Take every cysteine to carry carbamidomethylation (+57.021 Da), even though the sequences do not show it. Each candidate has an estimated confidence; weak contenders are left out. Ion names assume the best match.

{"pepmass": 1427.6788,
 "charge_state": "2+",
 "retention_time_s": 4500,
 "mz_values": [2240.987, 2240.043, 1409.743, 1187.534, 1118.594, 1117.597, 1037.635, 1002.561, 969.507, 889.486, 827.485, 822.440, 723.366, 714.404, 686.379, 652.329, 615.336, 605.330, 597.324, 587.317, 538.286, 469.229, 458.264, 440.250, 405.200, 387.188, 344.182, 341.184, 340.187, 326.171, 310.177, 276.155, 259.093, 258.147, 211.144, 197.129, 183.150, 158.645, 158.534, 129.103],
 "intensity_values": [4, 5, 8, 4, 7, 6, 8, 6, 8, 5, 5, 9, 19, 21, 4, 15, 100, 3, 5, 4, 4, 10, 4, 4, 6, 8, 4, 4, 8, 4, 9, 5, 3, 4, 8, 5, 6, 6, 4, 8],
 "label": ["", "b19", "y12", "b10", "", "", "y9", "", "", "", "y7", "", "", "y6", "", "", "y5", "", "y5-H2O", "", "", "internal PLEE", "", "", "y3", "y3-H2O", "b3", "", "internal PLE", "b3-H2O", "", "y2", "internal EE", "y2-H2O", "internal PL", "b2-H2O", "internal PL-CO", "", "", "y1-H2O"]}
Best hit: LTEVQDDKEEEEEENPLLVPLEEK
Estimated confidence: fairly confident
Calculated monoisotopic mass: 2853.3655 Da
Precursor mass error: -7.9 ppm
Cleavages seen: 9 of 23
Protein match: pre-rRNA 2'-O-ribose RNA methyltransferase FTSJ3 (FTSJ3, Q8IY81)
Location: 495-518
Protein's organism: Homo sapiens
Precursor neutral mass: 2853.343 Da
Residues the ladder does not order: L1-E3, V4-E10, E13-N15, P16-L17, P20-L21, E23-K24

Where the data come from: Species listed for the study: Escherichia coli and Homo sapiens. The peptides come from proteins digested with trypsin. The technique used to fragment the peptides was HCD.